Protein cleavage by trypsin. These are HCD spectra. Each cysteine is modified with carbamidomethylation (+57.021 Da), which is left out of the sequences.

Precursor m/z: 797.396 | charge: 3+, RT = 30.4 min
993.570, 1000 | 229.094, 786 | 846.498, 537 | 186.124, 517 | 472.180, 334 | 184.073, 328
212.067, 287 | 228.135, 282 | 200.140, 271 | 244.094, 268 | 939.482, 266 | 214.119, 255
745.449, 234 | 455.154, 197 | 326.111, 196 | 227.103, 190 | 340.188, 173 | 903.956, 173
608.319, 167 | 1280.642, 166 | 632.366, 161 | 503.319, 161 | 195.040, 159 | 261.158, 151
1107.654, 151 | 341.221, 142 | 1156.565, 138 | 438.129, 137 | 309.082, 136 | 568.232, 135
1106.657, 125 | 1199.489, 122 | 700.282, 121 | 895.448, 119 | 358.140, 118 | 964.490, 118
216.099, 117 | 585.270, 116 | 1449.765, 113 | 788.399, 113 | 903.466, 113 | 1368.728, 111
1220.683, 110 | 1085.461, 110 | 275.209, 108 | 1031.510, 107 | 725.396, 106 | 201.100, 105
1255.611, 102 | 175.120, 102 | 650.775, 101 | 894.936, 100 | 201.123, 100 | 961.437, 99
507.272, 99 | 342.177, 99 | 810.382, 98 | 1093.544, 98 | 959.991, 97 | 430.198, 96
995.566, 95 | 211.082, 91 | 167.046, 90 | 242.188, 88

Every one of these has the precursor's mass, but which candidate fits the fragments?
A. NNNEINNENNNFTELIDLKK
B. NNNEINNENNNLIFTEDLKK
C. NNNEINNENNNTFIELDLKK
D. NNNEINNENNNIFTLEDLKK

It is D, NNNEINNENNNIFTLEDLKK.

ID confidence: 99%
Assigned peaks:
200.140 int(IN-28)
201.100 a2
211.082 b2-18
212.067 b2-17
216.099 int(NE-28)
228.135 int(IN)
229.094 b2
242.188 int(LK)
244.094 int(NE)
275.209 y2
326.111 b3-17
342.177 int(INN)
358.140 int(NNE)
455.154 b4-17
472.180 b4
503.319 y4
568.232 b5-17
585.270 b5
632.366 y5
745.449 y6
846.498 y7
894.936 y15-17^2+
903.466 y15^2+
959.991 y16^2+
993.570 y8
1106.657 y9
1107.654 y9 13C
1220.683 y10